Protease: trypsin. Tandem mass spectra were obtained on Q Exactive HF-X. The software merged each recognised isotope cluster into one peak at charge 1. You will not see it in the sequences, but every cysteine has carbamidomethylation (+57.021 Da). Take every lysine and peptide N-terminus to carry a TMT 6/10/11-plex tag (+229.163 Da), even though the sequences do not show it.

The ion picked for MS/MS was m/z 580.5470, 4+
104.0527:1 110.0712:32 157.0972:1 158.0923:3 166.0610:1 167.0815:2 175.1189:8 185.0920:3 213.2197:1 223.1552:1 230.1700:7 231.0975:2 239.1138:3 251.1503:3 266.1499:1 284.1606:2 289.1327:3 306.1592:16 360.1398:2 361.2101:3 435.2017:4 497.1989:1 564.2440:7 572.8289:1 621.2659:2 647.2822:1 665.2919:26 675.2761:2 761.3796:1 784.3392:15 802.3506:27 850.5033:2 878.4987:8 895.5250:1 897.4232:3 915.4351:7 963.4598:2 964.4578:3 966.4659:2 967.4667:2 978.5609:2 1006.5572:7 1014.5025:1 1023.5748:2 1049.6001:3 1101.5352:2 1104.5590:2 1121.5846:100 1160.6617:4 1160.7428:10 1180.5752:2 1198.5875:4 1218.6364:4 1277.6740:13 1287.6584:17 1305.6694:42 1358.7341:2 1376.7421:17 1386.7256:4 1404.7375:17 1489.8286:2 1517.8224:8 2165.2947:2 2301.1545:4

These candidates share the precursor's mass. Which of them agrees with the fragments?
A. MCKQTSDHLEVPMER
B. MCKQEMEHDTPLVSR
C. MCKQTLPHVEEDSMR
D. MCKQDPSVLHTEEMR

D, peptide MCKQDPSVLHTEEMR. Tally of matched b and y ions: 5 for A, 4 for B, 5 for C and 18 for D.

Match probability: 0.99
Marked peaks: 175.1189 is y1, 306.1592 is y2, 435.2017 is y3, 564.2440 is y4, 665.2919 is y5, 802.3506 is y6, 915.4351 is y7, 1014.5025 is y8, 1101.5352 is y9, 1198.5875 is y10, 361.2101 is b1, 878.4987 is b3, 1006.5572 is b4, 1121.5846 is b5, 1218.6364 is b6, 1305.6694 is b7, 1404.7375 is b8, 1517.8224 is b9, 158.0923 is y1-NH3, 289.1327 is y2-NH3, 647.2822 is y5-H2O, 784.3392 is y6-H2O, 897.4232 is y7-H2O, 1180.5752 is y10-H2O, 1104.5590 is b5-NH3, 1287.6584 is b7-H2O, 1386.7256 is b8-H2O, 850.5033 is a3, 978.5609 is a4, 1277.6740 is a7, 1376.7421 is a8, 1489.8286 is a9, 157.0972 is int. PS-CO, 167.0815 is int. PS-H2O, 185.0920 is int. PS, 223.1552 is int. LH-CO, 231.0975 is int. TE, 239.1138 is int. HT, 251.1503 is int. LH, 266.1499 is int. PSV-H2O, 284.1606 is int. PSV, 360.1398 is int. TEE, 497.1989 is int. HTEE, 761.3796 is int. CKQD, 104.0527 is imm(M), 110.0712 is imm(H), 230.1700 is tag ion